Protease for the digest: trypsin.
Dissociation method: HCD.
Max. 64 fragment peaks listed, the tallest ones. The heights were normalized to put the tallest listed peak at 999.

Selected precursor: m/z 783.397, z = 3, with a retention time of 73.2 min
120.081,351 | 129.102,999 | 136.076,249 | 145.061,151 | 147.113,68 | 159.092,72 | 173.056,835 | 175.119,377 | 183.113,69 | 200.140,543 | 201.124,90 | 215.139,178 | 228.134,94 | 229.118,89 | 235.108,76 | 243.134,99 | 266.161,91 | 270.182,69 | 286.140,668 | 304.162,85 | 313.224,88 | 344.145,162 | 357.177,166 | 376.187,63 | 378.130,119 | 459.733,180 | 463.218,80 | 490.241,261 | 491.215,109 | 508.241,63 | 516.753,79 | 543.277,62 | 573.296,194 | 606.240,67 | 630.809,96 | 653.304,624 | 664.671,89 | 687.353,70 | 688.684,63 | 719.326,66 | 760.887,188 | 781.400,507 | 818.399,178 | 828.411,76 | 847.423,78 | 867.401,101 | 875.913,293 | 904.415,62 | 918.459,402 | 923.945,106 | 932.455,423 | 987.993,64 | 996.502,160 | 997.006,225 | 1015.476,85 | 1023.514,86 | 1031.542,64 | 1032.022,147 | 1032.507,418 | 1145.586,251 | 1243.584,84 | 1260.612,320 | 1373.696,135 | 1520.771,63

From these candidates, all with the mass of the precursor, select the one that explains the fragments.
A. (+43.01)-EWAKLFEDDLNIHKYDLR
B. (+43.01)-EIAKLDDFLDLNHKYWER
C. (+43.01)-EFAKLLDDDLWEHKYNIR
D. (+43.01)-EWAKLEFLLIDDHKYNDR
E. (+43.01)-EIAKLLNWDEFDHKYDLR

Option B: (+43.01)-EIAKLDDFLDLNHKYWER. The counts of b and y ions that match are 2 for A, 26 for B, 6 for C, 2 for D and 8 for E.

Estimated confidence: 99%
Matched peaks: y1 = 175.119, y2 = 304.162, y3 = 490.241, y4 = 653.304, y5 = 781.400, y6 = 918.459, y6^2 = 459.733, y7 = 1032.507, y7^2 = 516.753, y8 = 1145.586, y8^2 = 573.296, y9 = 1260.612, y9^2 = 630.809, y10 = 1373.696, y10^2 = 687.353, y11 = 1520.771, y11^2 = 760.887, y12^2 = 818.399, y13^2 = 875.913, y14^2 = 932.455, y15^2 = 996.502, y15^3 = 664.671, y16^2 = 1032.022, b1 = 173.056, b2 = 286.140, b3 = 357.177, b7 = 828.411, y7-NH3 = 1015.476, y7-NH3^2 = 508.241, y9-NH3 = 1243.584, y13-NH3^2 = 867.401, y14-NH3^2 = 923.945, y15-NH3^2 = 987.993, y16-NH3^2 = 1023.514, a1 = 145.061, int AK = 200.140, int LD-CO = 201.124, int LN = 228.134, int LD = 229.118, int HK = 266.161, int IAK = 313.224, int LDD = 344.145, int DFL = 376.187, int DDF = 378.130, int LDDF = 491.215, imm(F) = 120.081, imm(Y) = 136.076, imm(W) = 159.092, y15^2 13C = 997.006